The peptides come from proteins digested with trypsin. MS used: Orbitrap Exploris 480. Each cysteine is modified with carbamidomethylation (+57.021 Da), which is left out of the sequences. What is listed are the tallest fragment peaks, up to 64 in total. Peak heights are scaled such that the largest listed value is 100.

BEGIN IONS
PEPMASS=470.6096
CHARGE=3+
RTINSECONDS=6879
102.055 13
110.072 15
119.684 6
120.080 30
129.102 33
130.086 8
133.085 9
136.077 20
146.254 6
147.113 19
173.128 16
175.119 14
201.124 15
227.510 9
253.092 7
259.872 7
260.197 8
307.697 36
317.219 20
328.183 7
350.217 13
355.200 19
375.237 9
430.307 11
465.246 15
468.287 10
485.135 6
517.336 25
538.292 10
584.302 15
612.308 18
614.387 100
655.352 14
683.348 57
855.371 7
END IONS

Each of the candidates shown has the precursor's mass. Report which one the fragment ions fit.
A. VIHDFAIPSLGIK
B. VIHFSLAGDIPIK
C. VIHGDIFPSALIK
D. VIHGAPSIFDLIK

Candidate A, VIHDFAIPSLGIK. For the b and y ions, the match counts are 11 for A, 3 for B, 3 for C and 3 for D.

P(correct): 0.99
Peak labels:
110.07: immonium H
120.08: immonium F
129.10: y1-H2O
130.09: y1-NH3
147.11: y1
173.13: int SL-CO
201.12: int SL
253.09: int HD
260.20: y2
307.70: y6++
317.22: y3
350.22: b3
355.20: int PSLG
430.31: y4
465.25: b4
517.34: y5
538.29: b10-H2O++
612.31: b5
614.39: y6
655.35: a6
683.35: b6